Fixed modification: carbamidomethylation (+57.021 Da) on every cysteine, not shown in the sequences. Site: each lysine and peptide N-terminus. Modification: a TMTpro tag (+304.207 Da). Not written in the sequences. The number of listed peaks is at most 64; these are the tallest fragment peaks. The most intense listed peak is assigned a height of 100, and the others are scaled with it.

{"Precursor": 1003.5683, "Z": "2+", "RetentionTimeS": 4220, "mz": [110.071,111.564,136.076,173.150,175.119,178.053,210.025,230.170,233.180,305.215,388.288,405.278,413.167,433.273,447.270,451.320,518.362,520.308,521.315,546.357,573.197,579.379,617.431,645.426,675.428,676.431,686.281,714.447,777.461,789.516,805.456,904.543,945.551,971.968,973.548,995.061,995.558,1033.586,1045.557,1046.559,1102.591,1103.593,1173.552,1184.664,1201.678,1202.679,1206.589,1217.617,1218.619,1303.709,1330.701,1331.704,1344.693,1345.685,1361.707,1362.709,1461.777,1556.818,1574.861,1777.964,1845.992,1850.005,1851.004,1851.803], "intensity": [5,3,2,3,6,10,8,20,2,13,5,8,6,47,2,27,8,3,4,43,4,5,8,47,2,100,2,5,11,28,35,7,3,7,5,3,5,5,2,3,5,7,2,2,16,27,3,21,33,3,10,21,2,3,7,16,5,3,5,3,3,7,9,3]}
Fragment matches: 451.320 = y1, 579.379 = y2, 676.431 = y3, 789.516 = y4, 904.543 = y5, 1033.586 = y6, 1201.678 = y8, 1361.707 = y9, 433.273 = b1, 546.357 = b2, 645.426 = b3, 805.456 = b4, 973.548 = b6, 1102.591 = b7, 1217.617 = b8, 1330.701 = b9, 405.278 = a1, 518.362 = a2, 617.431 = a3, 777.461 = a4, 945.551 = a6, 995.061 = precursor-NH3^2+, 413.167 = int(PAED), 305.215 = tag ion, 995.558 = precursor-NH3^2+ iso1
Top hit: QLVCPAEDLPQK
Certainty: 0.99
Mass error: +2.8 ppm
Backbone bonds with an ion: 10 of 11
From protein: Sodium- and chloride-dependent GABA transporter 2 (Slc6a13, P31649)

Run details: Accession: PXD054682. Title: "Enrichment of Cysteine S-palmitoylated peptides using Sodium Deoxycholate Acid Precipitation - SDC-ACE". The study's record names Acyrthosiphon pisum and Mus musculus. Sample details: material: tissue membrane protein fraction (pooled TMT mix of six tissues); tmt channels: kidney, heart, brain, liver, brown adipose tissue, white adipose tissue (2 replicates each), tissue mixture; extract: SDC-ACE enriched de-palmitoylated peptides; method: TMTpro labelling, high pH RP fractionation, Orbitrap Exploris 480, HCD; fraction: high pH fraction 04. Enzyme used for proteolysis: trypsin. Fragmentation = HCD.